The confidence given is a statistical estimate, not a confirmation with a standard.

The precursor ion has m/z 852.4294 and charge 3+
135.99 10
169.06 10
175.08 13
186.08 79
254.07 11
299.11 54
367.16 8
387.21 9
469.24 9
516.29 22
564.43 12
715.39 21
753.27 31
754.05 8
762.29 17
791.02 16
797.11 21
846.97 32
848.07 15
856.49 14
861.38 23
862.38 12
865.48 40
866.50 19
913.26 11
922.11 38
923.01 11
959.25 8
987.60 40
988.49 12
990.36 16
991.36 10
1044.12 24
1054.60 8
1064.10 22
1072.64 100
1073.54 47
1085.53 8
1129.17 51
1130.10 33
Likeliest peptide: ANLLGLMLHSTYNHEVMDELVR (prob. 0.99)
Mods: none | Chemical formula: C111H179N31O34S2 | Calculated mass: 2554.2672 Da | Mass error: -0.3 ppm | Intensity explained: 71% | Backbone bonds with an ion: 15 of 21 | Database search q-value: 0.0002 | Organism: Drosophila melanogaster | Precursor neutral mass: 2554.266 Da | Residues the ladder does not order: A1-N2, T11-H14, M17-D18, L20-V21
Peak identities:
135.99 10 Y immonium
169.06 10 b2-NH3
175.08 13 y1
186.08 79 b2
254.07 11 unassigned
299.11 54 b3
367.16 8 unassigned
387.21 9 y3
469.24 9 b5
516.29 22 y4
564.43 12 y9 2+ or b6-H2O
715.39 21 unassigned
753.27 31 y12 2+
754.05 8 unassigned
762.29 17 y6
791.02 16 y20 3+
797.11 21 y13 2+
846.97 32 unassigned
848.07 15 unassigned
856.49 14 y14-H2O 2+
861.38 23 y7
862.38 12 y7 13C
865.48 40 y14 2+
866.50 19 unassigned
913.26 11 unassigned
922.11 38 y15 2+
923.01 11 unassigned
959.25 8 unassigned
987.60 40 y16 2+
988.49 12 unassigned
990.36 16 y8
991.36 10 y8 13C
1044.12 24 y17 2+
1054.60 8 unassigned
1064.10 22 unassigned
1072.64 100 y18 2+
1073.54 47 unassigned
1085.53 8 unassigned
1129.17 51 y19 2+
1130.10 33 unassigned

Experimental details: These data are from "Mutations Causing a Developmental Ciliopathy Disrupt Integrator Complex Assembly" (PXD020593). Species in the dataset: Drosophila melanogaster and Homo sapiens. The digesting enzyme was trypsin. Instrument of acquisition: Orbitrap Fusion. Fragment tolerance: 0.5 m/z.